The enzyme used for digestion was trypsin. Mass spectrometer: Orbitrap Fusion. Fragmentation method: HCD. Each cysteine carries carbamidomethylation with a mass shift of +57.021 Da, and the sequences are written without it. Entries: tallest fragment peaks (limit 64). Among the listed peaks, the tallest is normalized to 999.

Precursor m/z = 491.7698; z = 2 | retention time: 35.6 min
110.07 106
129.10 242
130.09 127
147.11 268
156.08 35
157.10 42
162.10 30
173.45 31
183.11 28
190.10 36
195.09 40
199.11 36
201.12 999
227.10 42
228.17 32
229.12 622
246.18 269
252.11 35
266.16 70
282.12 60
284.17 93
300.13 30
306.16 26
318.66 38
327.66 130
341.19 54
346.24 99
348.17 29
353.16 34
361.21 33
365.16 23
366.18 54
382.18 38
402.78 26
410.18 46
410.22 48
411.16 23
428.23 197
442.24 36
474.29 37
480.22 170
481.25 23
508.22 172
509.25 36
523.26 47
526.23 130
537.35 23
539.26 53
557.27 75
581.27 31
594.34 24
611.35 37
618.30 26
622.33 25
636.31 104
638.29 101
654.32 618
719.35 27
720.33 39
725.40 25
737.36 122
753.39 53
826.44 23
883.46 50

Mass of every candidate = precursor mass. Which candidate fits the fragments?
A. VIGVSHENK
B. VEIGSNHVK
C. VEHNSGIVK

Chosen: C (VEHNSGIVK). b and y ions matched: 3 for A, 6 for B and 8 for C.

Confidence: 0.99
Assigned peaks:
110.07	immonium H
129.10	y1-H2O
130.09	y1-NH3
147.11	y1
201.12	a2
228.17	y2-H2O
229.12	b2
246.18	y2
252.11	internal HN
348.17	b3-H2O
366.18	b3
442.24	y8++
480.22	b4
719.35	b7-H2O
720.33	b7-NH3
737.36	b7
883.46	y8